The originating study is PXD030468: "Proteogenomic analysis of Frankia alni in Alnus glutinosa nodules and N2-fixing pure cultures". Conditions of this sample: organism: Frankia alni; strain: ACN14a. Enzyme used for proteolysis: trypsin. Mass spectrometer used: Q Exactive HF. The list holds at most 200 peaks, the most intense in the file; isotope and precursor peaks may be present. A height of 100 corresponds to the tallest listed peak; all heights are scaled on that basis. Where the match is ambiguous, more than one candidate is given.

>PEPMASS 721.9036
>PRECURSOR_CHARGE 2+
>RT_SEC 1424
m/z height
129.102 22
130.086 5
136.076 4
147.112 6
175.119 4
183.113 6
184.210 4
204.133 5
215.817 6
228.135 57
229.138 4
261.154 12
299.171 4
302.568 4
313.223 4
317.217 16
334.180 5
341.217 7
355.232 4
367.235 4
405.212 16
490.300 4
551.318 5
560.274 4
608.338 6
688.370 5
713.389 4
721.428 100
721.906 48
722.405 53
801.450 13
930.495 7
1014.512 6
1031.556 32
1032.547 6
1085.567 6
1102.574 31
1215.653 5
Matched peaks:
b3	228.135
y9	1031.556
y10	1102.574
y1-18	129.102
y7	801.450
y2	261.154
b4	341.217
y8	930.495
y1	147.112
y11^2+	608.338
y9-17	1014.512
y10-17	1085.567
y1-17	130.086
y11	1215.653
y6	688.370
precursor-17^2+	713.389
int. AVLA	355.232
y5	560.274
b3 isotope	229.138
a4	313.223
Candidate: GAVLATELKNNANK
Confidence: 99%
Next best: none close
Modified residues: none | Formula: C61H107N19O21 | Calculated monoisotopic mass: 1441.7889 Da | Error: +2.6 ppm | Matched intensity: 45% | Observed mass: 1441.793 Da